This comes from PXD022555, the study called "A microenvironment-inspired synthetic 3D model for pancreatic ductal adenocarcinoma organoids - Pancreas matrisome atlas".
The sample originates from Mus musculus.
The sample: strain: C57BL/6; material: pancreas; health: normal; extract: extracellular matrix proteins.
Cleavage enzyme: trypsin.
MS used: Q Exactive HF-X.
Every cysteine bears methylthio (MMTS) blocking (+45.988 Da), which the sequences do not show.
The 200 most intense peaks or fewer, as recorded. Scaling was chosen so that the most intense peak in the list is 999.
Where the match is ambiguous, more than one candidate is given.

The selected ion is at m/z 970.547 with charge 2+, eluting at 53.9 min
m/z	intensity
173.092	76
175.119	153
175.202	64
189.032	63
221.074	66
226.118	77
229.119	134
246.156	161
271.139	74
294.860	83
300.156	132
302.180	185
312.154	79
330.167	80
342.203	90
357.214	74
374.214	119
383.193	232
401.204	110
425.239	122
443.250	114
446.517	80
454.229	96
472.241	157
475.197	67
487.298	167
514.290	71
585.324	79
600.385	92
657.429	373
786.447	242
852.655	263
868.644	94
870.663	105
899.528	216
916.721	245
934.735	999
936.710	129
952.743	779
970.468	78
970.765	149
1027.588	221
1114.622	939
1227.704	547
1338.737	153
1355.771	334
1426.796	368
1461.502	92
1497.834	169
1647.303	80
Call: LN[Deamidated]LTAAQLSQLEGLLQAR - 98%
Mods: deamidation on N2; Molecular formula: C84H146N24O28; Intensity explained: 53%; Cleavages seen: 15 of 17; Protein match: EMILIN-1 (Emilin1, Q99K41); Measured neutral mass: 1939.079 Da; Order not shown by the fragments: L1-N2, E12-G13
Identified fragments: y1+ (175.119); y2+ (246.156); y3+ (374.214); y4+ (487.298); y5+ (600.385); y7+ (786.447); y8+ (899.528); y9+ (1027.588); y10+ (1114.622); y11+ (1227.704); y12+ (1355.771); y13+ (1426.796); y14+ (1497.834); b2+ (229.119); b3+ (342.203); b4+ (443.250); b5+ (514.290); b6+ (585.324); y12-NH3+ (1338.737); b4-H2O+ (425.239); TA internal (173.092); AAQ internal (271.139); LEG internal (300.156); N[Deamidated]LT-H2O internal (312.154); N[Deamidated]LT internal (330.167); LTAA internal (357.214); N[Deamidated]LTA internal (401.204)